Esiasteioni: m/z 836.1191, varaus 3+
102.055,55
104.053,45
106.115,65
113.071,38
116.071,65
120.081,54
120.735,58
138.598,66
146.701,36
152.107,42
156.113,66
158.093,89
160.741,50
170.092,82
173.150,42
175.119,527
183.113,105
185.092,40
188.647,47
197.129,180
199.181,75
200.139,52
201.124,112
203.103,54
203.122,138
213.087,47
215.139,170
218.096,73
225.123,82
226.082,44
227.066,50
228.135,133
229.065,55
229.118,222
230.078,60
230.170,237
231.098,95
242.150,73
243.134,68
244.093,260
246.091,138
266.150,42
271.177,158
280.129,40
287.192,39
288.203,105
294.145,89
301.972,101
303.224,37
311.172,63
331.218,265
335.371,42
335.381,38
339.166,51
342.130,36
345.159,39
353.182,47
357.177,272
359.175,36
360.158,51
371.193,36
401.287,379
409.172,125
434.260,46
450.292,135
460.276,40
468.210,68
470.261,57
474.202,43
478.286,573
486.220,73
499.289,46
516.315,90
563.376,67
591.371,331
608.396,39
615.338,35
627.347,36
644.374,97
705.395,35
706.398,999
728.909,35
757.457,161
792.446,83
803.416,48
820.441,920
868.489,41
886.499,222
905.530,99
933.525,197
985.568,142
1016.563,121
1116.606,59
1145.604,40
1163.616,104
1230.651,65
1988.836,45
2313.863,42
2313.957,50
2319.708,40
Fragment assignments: 102.055 imm E | 104.053 imm M | 120.081 imm F | 158.093 y1-17 | 175.119 y1 | 197.129 int LT-18 | 200.139 int NL-28 | 201.124 int LD-28 | 203.103 int TE-28 | 213.087 int TE-18 | 215.139 int LT | 218.096 int NM-28 | 225.123 int EL-18 | 228.135 int NL | 229.118 int LD | 230.078 int DN | 230.170 whole tag | 231.098 int TE | 242.150 int IQ | 243.134 int EL | 244.093 int QD | 246.091 int NM | 271.177 y2-17 | 288.203 y2 | 303.224 a1 | 331.218 b1 | 339.166 int ELN-18 | 345.159 int NMV | 353.182 int EIQ-18 | 357.177 int ELN | 359.175 int LNM | 360.158 int MVE | 371.193 int EIQ | 401.287 y3 | 450.292 a2 | 460.276 b2-18 | 470.261 int VEIQ | 474.202 int NMVE | 478.286 b2 | 486.220 int EIQD | 499.289 y4-17 | 516.315 y4 | 563.376 a3 | 591.371 b3 | 627.347 y5-17 | 644.374 y5 | 706.398 b4 | 757.457 y6 | 792.446 a5 | 803.416 b5-17 | 820.441 b5 | 868.489 y7-18 | 886.499 y7 | 905.530 a6 | 933.525 b6 | 985.568 y8 | 1016.563 b7-18 | 1116.606 y9 | 1145.604 b8-18 | 1163.616 b8 | 1230.651 y10
Best match: (tmt)-TFLDNLTELNMVEIQDIIR
P(correct): 0.99
Monoisotopic mass: 2505.3352 Da
Precursor error: +0.1 ppm
Bond coverage: 17 of 18
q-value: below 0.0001
Observed mass: 2505.335 Da
Residues whose order the peaks leave open: T7-E8

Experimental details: The sample was taken from Drosophila melanogaster. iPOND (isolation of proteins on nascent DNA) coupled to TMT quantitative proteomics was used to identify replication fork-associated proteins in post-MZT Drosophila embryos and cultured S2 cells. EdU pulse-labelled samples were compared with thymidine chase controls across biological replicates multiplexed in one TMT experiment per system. Sample conditions: material: whole embryos; time: 3-5 h after egg laying (post-MZT); extract: iPOND streptavidin pull-down of EdU-labelled nascent chromatin; multiplexed conditions: EdU pulse and thymidine chase replicates. The protease here was trypsin. Peptide fragmentation: HCD.